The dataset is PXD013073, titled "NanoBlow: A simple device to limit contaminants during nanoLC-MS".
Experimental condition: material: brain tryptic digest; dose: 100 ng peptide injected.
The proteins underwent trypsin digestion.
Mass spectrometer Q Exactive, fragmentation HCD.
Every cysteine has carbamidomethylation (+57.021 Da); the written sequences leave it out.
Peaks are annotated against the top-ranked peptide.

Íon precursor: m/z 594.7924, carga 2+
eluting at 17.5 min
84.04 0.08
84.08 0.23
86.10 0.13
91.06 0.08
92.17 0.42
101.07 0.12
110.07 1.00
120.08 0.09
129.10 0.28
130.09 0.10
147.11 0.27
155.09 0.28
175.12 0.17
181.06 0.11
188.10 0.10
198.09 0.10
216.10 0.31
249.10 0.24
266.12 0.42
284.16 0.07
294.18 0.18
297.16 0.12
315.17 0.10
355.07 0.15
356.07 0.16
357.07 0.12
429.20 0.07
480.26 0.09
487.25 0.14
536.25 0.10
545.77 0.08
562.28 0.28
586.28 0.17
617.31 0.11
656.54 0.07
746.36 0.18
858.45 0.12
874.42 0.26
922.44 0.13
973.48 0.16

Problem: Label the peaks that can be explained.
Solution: 175.12 y1; 480.26 y4; 617.31 y5; 746.36 y6; 874.42 y7; 487.25 y8 2+; 216.10 b2; 315.17 b3; 429.20 y7-NH3 2+; 198.09 b2-H2O; 297.16 b3-H2O; 188.10 a2; 586.28 prec-NH3 2+; 84.04 imm. E-H2O; 101.07 imm. Q; 110.07 imm. H; 120.08 imm. F

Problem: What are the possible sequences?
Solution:
- NTVQEHSAFR: 99%

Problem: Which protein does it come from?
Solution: Glutamate receptor 3 (Gria3, Q9Z2W9), residues 37 to 46.

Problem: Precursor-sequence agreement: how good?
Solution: Using the theoretical m/z of 594.7914, one obtains an error of +1.6 ppm.

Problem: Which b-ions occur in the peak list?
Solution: b2 and b3.

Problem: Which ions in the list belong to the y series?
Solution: y1, y4, y5, y6, y7 and y8.